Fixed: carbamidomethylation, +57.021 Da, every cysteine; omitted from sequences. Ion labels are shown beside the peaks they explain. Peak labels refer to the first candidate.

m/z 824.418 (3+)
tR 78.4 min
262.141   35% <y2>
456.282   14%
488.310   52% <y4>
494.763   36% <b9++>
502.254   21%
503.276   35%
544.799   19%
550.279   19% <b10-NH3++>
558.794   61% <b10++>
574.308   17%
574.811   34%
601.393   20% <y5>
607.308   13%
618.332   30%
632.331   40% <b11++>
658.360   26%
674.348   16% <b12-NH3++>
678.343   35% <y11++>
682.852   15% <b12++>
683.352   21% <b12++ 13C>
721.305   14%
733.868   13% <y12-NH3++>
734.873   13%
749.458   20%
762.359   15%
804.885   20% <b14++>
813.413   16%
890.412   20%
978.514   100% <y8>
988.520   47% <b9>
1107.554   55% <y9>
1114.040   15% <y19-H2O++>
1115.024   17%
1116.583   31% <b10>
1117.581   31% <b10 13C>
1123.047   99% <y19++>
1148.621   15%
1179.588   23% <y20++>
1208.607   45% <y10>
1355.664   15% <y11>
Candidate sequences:
* ILGPLHNNEQFTEDDFILLDK - 0.99
Modifications: none
Intensity explained: 71%
Neutral mass: 2470.232 Da
Order not fixed by the main ion series: G3-E9, D15-F16, D20-K21

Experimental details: Species sampled: Adineta vaga. Sample details: material: whole animal soluble protein extract. Digestion was done with trypsin. The data come from timsTOF Pro.